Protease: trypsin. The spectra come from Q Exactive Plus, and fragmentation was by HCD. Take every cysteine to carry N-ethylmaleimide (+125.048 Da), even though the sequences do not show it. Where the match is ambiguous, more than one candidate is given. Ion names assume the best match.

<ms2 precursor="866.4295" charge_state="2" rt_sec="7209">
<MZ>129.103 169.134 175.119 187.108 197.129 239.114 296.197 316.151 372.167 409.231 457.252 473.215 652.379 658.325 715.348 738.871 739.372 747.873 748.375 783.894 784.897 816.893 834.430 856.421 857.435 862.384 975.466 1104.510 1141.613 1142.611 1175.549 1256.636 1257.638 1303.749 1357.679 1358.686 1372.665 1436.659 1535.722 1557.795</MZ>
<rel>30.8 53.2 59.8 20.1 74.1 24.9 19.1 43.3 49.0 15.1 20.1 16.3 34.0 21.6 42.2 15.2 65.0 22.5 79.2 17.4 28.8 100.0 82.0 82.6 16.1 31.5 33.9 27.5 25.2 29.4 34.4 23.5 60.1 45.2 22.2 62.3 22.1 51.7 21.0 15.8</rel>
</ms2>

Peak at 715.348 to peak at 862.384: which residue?
That is a gap of 147.036, so it matches methionine (M) with oxidation (residue mass 147.035).

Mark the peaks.
175.119 -> y1; 457.252 -> y4; 658.325 -> y6; 715.348 -> y7; 862.384 -> y8; 975.466 -> y9; 1104.510 -> y10; 1175.549 -> y11; 1436.659 -> y14; 1535.722 -> y15; 816.893 -> y16^2; 197.129 -> b2; 296.197 -> b3; 1372.665 -> y14-CH4SO; 784.897 -> y16-CH4SO^2; 739.372 -> b8-H2O; 169.134 -> a2; 834.430 -> prec-CH4SO^2

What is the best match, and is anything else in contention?
VPVGGFAELM(ox)GSNGPQR
Confidence in the match: confident, 99%

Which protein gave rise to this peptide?
E3 ubiquitin-protein ligase Su(dx) (Su(dx), Q9Y0H4), residues 883 to 899.

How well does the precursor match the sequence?
Calculation gives m/z 866.4278, hence an error of +2.0 ppm.

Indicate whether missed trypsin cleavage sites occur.
Missed sites: 0.